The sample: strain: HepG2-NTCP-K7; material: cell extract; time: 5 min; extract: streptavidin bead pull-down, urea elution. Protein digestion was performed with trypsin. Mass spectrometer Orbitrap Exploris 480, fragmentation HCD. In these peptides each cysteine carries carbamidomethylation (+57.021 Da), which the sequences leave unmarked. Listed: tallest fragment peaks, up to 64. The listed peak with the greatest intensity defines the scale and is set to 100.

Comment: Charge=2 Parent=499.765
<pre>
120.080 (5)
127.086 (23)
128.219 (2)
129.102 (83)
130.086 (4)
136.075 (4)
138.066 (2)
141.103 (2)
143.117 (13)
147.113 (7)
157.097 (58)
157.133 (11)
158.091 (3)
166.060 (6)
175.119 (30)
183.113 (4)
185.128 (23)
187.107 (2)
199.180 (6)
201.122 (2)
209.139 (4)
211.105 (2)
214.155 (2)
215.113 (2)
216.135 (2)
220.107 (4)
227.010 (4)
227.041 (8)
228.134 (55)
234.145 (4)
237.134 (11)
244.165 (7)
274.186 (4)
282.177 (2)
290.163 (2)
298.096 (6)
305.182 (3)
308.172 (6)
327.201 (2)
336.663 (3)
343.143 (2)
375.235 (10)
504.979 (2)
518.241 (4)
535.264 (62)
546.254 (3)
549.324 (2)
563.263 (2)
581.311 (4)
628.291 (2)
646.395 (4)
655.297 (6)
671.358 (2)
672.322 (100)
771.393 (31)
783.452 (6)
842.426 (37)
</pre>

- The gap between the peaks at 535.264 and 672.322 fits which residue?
  A difference of 137.058 is observed; it matches histidine (H), residue mass 137.059.

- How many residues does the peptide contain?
  The peptide is 8 residues long.

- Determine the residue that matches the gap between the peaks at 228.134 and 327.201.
  The peaks are 99.067 apart, matching valine (V) with residue mass 99.068.

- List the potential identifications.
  {"(+43.01)-IAVHCTVR": "highly likely, 90%"}

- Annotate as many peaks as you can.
  - a1, 129.102
- b1, 157.097
- y1-NH3, 158.091
- y1, 175.119
- TV-H2O internal, 183.113
- TV internal, 201.122
- VH-CO internal, 209.139
- b2, 228.134
- VH internal, 237.134
- y2, 274.186
- HC internal, 298.096
- AVH internal, 308.172
- b3, 327.201
- y5++, 336.663
- y3, 375.235
- y4-NH3, 518.241
- y4, 535.264
- y5-NH3, 655.297
- y5, 672.322
- y6, 771.393
- y7, 842.426